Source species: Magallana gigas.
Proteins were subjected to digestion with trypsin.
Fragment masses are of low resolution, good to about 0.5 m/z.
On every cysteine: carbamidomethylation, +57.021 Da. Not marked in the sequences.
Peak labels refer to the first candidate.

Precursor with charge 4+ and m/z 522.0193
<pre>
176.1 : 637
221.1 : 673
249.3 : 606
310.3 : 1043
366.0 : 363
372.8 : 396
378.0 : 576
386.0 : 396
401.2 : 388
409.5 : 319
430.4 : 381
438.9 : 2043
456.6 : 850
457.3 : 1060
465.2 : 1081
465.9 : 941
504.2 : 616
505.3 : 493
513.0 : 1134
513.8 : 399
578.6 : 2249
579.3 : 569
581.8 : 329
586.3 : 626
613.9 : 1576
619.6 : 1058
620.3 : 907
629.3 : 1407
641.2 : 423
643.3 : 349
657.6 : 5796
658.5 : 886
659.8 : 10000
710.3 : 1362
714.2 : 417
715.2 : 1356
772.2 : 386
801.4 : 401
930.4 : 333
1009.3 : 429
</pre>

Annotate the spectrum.
366.0 = y6^2, 401.2 = y7^2, 438.9 = y12^3, 457.3 = b4, 465.2 = y8^2, 465.9 = b9^2, 578.6 = y10^2, 581.8 = y16^3, 613.9 = y11^2, 619.6 = y17^3, 641.2 = b6-H2O, 643.3 = y5, 657.6 = y12^2 or y18^3, 714.2 = y13^2, 772.2 = b7, 801.4 = y7, 930.4 = b9

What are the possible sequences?
DNLNDSISAILQASQDKPR - secure, 99%

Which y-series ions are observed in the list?
y5, y6, y7, y8, y10, y11, y12, y13, y16 and y17.